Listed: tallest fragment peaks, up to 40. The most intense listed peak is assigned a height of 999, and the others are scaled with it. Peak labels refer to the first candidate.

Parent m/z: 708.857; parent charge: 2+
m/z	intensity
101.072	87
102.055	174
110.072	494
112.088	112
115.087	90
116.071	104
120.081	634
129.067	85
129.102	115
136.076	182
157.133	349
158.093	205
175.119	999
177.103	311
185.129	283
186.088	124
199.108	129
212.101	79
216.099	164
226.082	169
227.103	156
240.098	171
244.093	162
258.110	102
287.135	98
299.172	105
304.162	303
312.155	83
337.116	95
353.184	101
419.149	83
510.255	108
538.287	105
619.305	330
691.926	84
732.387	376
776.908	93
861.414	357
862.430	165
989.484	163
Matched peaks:
101.072 → Q immonium
102.055 → E immonium
112.088 → R-NH3 immonium
157.133 → a2
158.093 → y1-NH3
175.119 → y1
185.129 → b2
186.088 → int(AN)
216.099 → int(NE-CO)
226.082 → int(NE-H2O)
240.098 → int(EQ-H2O)
244.093 → int(NE)
258.110 → int(EQ)
287.135 → y2-NH3
299.172 → b3
304.162 → y2
619.305 → y5
732.387 → y6
989.484 → y8
Plausible peptides: {"LANEQELSVEER": "99%"}
Theoretical neutral mass: 1415.6892 Da
Bonds covered: 7 of 11
From protein: 14-3-3-like protein (erb14, Q7X7A7)
Taxon: Chlamydomonas reinhardtii
Specificity: one end was not made by the enzyme
Order not shown by the fragments: L1-A2, Q5-E6, S8-E10

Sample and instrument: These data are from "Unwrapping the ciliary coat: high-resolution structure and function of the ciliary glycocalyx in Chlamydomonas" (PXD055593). The material is from Chlamydomonas reinhardtii. The sample: strain: M32; genotype: wild type; material: isolated cilia. The protein sample was treated with trypsin for digestion. The measurements used Q Exactive HF as the mass spectrometer and HCD for fragmentation.